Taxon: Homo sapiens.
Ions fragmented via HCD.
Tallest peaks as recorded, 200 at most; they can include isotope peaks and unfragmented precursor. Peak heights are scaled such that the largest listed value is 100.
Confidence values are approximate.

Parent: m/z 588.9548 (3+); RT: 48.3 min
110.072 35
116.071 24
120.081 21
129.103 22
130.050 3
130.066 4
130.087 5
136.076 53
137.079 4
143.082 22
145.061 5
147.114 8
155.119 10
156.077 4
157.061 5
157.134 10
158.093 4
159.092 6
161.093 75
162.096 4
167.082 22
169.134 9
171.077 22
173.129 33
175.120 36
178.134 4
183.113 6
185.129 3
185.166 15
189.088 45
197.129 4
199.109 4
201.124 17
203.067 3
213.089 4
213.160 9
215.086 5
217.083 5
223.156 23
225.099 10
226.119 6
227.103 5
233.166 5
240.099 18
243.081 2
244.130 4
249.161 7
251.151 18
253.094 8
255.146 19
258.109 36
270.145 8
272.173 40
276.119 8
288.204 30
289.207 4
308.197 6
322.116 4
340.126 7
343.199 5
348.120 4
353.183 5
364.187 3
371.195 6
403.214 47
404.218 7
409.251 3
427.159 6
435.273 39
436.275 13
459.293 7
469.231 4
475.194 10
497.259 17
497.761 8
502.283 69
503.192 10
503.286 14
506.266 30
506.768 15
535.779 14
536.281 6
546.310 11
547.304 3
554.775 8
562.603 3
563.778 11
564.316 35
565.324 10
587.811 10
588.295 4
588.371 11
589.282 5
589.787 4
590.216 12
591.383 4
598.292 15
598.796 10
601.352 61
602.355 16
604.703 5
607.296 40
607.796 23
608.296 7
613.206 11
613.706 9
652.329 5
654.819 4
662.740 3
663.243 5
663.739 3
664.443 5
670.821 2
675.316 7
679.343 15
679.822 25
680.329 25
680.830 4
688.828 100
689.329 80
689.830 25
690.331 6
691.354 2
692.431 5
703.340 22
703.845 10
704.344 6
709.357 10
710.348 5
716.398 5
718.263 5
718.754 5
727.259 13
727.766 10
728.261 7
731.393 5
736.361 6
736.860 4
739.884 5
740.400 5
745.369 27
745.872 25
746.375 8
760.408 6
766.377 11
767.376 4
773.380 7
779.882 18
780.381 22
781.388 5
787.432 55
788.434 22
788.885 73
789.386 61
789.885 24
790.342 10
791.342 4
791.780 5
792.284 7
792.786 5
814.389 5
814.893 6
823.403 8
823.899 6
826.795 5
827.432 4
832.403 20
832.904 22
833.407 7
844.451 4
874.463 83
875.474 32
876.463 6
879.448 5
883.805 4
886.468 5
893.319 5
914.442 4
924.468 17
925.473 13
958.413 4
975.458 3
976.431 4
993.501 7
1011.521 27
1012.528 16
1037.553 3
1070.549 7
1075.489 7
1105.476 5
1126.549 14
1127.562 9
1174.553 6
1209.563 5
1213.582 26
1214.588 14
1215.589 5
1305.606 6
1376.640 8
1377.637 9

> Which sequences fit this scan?
TSSLYSDHSWVVMPR (confident, 99%)

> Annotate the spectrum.
110.072 = H immonium, 136.076 = Y immonium, 137.079 = Y immonium isotope, 158.093 = y1-NH3+, 159.092 = W immonium, 161.093 = a2+, 162.096 = a2+ isotope, 171.077 = b2-H2O+, 173.129 = internal SL-CO, 175.120 = y1+, 183.113 = internal SL-H2O, 189.088 = b2+, 201.124 = internal SL, 203.067 = internal SD, 225.099 = internal HS, 253.094 = internal DH, 255.146 = y2-NH3+, 258.109 = b3-H2O+, 272.173 = y2+, 276.119 = b3+, 322.116 = internal SDH-H2O, 340.126 = internal SDH, 364.187 = internal SLY, 371.195 = b4-H2O+, 403.214 = y3+, 404.218 = y3+ isotope, 427.159 = internal SDHS, 497.259 = y8-H2O++, 497.761 = y8-H2O++ isotope, 502.283 = y4+, 503.192 = internal YSDH, 503.286 = y4+ isotope, 506.266 = y8++, 506.768 = y8++ isotope, 554.775 = y9-H2O++, 563.778 = y9++, 598.292 = y10-H2O++, 598.796 = y10-H2O++ isotope, 601.352 = y5+, 602.355 = y5+ isotope, 607.296 = y10++, 607.796 = y10++ isotope, 608.296 = y10++ 2nd isotope, 679.822 = y11-H2O++, 680.329 = y11-H2O++ isotope, 680.830 = y11-H2O++ 2nd isotope, 688.828 = y11++, 689.329 = y11++ isotope, 689.830 = y11++ 2nd isotope, 690.331 = y11++ 3rd isotope, 736.361 = y12-H2O++, 736.860 = y12-H2O++ isotope, 745.369 = y12++, 745.872 = y12++ isotope, 746.375 = y12++ 2nd isotope, 779.882 = y13-H2O++, 780.381 = y13-H2O++ isotope, 787.432 = y6+, 788.434 = y6+ isotope, 788.885 = y13++, 789.386 = y13++ isotope, 789.885 = y13++ 2nd isotope, 823.403 = y14-H2O++, 823.899 = y14-H2O++ isotope, 832.403 = y14++, 832.904 = y14++ isotope, 833.407 = y14++ 2nd isotope, 874.463 = y7+, 1011.521 = y8+, 1012.528 = y8+ isotope, 1126.549 = y9+, 1213.582 = y10+, 1214.588 = y10+ isotope, 1215.589 = y10+ 2nd isotope, 1376.640 = y11+, 1377.637 = y11+ isotope

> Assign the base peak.
What appears at m/z 688.828 is y11++, namely the last 11 residues (YSDHSWVVMPR), charge 2+.

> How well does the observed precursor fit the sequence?
The theoretical m/z is 588.9506, which gives an error of +7.1 ppm.

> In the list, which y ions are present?
y1, y2, y3, y4, y5, y6, y7, y8, y9, y10, y11, y12, y13 and y14.